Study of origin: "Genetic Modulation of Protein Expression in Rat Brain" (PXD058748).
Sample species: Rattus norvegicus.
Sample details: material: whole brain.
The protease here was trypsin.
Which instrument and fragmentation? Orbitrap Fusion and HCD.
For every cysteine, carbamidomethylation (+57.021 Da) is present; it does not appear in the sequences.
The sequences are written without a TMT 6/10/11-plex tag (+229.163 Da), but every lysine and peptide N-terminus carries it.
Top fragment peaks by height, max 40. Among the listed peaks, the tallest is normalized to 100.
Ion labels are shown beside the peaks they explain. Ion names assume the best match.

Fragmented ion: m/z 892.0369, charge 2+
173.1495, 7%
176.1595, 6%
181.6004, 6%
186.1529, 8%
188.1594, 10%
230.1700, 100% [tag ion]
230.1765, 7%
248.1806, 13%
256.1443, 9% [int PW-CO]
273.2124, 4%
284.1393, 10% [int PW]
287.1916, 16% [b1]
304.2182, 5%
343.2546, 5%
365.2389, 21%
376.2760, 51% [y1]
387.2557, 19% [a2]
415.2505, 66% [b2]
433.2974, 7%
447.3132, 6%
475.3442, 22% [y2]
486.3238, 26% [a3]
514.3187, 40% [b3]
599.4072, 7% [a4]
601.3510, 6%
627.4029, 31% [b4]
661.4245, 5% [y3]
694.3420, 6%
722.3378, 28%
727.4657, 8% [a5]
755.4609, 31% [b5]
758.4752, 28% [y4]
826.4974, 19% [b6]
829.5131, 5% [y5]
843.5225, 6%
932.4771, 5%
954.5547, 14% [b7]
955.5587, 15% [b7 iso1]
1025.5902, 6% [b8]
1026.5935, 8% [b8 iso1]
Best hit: GQVLQAQAPWVK (prob. 0.99)
Molecular formula: C77[13C]8H137N19[15N]2O20
Calculated mass: 1782.0558 Da
Error: +1.9 ppm
Share of listed intensity explained: 77%
Protein: D-aspartate oxidase (Ddo, D3ZDM7)
Organism: Rattus norvegicus
Observed mass: 1782.059 Da
Order not fixed by the main ion series: none